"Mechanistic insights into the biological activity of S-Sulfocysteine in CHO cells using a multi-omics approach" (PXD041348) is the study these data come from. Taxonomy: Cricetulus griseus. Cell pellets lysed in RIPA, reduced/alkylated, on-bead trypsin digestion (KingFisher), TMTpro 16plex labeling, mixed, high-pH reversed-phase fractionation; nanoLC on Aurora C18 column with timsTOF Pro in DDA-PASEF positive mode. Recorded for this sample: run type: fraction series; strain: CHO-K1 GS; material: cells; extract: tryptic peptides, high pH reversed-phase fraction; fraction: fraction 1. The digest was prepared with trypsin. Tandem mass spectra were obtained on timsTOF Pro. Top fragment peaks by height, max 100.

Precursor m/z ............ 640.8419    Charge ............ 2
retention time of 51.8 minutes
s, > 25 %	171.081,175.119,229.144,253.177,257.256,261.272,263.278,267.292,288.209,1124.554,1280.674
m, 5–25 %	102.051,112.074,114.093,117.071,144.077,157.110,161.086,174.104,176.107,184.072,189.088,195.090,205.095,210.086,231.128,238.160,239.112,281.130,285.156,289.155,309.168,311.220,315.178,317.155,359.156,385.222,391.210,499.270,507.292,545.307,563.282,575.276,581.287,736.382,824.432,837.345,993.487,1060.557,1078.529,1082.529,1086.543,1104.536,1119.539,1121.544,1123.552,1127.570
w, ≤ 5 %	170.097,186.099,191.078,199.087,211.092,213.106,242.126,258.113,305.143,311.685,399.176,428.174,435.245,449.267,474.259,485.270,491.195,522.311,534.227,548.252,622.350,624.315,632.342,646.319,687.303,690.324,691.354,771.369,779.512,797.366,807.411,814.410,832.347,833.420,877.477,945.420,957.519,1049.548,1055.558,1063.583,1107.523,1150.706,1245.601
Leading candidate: (tmtpro)-GSTADAADLR
Reliability: good, 90%
Next best: nothing close
Formula: C46[13C]7H90N14[15N]2O20
Precursor error: -0.0 ppm
Share of listed intensity explained: 13%
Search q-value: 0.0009
Residues the ladder does not order: G1-S2, T3-D5, A7-D8
Ions assigned:
y1-H2O: 157.110
y1: 175.119
y3-H2O: 385.222
b2: 449.267
y4: 474.259
a3: 522.311
y5: 545.307
b5: 736.382
b6: 807.411
y8-H2O: 814.410
b8: 993.487
precursor: 1280.674